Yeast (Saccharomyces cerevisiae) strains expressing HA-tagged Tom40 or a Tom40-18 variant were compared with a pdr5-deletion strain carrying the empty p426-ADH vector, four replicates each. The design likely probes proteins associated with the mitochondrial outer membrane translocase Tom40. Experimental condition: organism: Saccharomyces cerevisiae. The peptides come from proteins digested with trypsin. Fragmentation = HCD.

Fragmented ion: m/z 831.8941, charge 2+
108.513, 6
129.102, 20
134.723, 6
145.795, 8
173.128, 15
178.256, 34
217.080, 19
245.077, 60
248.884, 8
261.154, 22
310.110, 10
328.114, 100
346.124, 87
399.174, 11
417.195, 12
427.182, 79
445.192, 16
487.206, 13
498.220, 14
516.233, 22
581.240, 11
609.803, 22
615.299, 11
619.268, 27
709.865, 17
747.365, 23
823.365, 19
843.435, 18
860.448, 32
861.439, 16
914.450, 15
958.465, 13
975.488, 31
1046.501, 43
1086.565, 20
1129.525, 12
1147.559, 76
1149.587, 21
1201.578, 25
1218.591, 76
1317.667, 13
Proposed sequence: DETVATADIKNEDKN (very high, 99%)
Modifications: none
Elemental formula: C67H111N19O30
Error: -0.5 ppm
Explained intensity: 74%
Bond coverage: 10 of 14
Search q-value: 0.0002
Residues whose order the peaks leave open: D1-E2, N11-D13, K14-N15
Ions assigned: 328.11 b3-H2O, 346.12 b3, 427.18 b4-H2O, 1218.59 y11, 1147.56 y10, 245.08 b2, 1046.50 y9, 860.45 y7, 975.49 y8, 619.27 y5, 1201.58 y11-NH3, 747.37 y6, 609.80 y11²⁺, 261.15 y2, 516.23 b5, 217.08 a2, 709.87 y13²⁺, 445.19 b4, 498.22 b5-H2O, 1317.67 y12, 417.20 a4